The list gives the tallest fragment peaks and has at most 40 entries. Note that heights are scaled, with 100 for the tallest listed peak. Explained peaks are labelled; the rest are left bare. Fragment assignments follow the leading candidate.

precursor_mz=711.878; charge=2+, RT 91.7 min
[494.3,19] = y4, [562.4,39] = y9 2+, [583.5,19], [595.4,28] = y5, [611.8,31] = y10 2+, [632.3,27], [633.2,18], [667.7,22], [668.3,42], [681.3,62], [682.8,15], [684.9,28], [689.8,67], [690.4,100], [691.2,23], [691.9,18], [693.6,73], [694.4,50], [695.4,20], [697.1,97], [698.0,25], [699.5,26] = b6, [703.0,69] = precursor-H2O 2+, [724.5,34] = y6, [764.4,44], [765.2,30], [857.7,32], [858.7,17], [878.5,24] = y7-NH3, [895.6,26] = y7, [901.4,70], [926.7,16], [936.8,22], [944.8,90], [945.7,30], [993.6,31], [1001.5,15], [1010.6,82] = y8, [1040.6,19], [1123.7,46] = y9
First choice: EAVIDK(+43.01)ETFLSK
P(correct): 90%
Competing matches: none close
Chemical formula: C63H103N15O22; Share of listed intensity explained: 27%; Bonds covered: 7 of 11; Protein's organism: Bacillus subtilis

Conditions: Sample source (organism): Bacillus subtilis subsp. subtilis str. 168. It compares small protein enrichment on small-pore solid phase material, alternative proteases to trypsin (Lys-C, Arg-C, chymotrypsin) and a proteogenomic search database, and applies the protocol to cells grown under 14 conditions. Sample conditions: strain: 168 trp+; material: cells; extract: Lys-C digest; method: LTQ Orbitrap Elite, CID. Proteolytic enzyme: trypsin. Ion dissociation was performed by CID. Fragment masses are of low resolution, good to about 0.5 m/z.